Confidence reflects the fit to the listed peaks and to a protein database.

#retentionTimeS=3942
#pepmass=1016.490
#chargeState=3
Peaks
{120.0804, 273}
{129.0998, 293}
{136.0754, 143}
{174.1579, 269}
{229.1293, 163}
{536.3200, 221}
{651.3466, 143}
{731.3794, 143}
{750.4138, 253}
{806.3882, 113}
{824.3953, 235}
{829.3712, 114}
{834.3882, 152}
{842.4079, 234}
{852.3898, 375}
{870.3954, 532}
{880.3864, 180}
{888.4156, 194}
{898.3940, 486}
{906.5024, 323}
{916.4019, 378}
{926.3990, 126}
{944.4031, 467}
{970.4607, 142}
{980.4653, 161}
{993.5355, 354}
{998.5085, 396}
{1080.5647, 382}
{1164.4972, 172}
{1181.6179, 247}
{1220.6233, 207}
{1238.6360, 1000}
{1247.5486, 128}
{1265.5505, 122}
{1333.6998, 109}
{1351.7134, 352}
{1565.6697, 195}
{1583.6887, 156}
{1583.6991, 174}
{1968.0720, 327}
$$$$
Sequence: TDEYLHGGYQTFGGGLLGTSSGVVDLTFR
ID confidence: 90%
Mods: none; Explained intensity: 45%; Measured neutral mass: 3046.448 Da; Order not fixed by the main ion series: T1-Q10, F12-G15, G22-V23, L26-R29
Fragment annotation: 536.3200 y4, 651.3466 y5, 750.4138 y6, 906.5024 y8, 993.5355 y9, 1080.5647 y10, 1181.6179 y11, 1238.6360 y12, 1351.7134 y13, 1164.4972 b10, 1265.5505 b11, 1583.6887 b15, 1220.6233 y12-H2O, 1333.6998 y13-H2O, 1565.6697 b15-H2O, 120.0804 immonium F, 136.0754 immonium Y

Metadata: The protease here was trypsin.